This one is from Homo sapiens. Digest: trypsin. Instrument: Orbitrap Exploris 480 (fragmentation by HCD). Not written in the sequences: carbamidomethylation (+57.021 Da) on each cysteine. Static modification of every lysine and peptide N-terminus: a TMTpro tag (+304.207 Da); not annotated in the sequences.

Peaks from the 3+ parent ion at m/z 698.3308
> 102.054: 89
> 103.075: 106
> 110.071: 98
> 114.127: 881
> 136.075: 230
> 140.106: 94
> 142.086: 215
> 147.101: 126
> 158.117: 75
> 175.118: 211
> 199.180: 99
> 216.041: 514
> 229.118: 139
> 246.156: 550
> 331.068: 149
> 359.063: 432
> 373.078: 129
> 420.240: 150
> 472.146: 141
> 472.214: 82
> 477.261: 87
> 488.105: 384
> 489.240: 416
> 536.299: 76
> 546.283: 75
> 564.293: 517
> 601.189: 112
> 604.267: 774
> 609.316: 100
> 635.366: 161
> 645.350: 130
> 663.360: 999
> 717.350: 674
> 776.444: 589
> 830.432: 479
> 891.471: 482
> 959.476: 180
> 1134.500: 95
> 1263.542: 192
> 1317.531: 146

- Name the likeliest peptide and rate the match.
  - DGSVIDY(ph)ELIDQDAR: confident, 99%

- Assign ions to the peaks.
  102.054  E immonium
136.075  Y immonium
175.118  y1
216.041  Y(ph) immonium
229.118  internal-ID
246.156  y2
331.068  internal-DY(ph)-CO
359.063  internal-DY(ph)
373.078  internal-Y(ph)E
420.240  b1
472.146  internal-IDY(ph)
472.214  y4-NH3
477.261  b2
488.105  internal-DY(ph)E
489.240  y4
536.299  a3
546.283  b3-H2O
564.293  b3
601.189  internal-IDY(ph)E
604.267  y5
635.366  a4
645.350  b4-H2O
663.360  b4
717.350  y6
776.444  b5
830.432  y7
891.471  b6
959.476  y8
1134.500  b7
1263.542  b8
1317.531  y10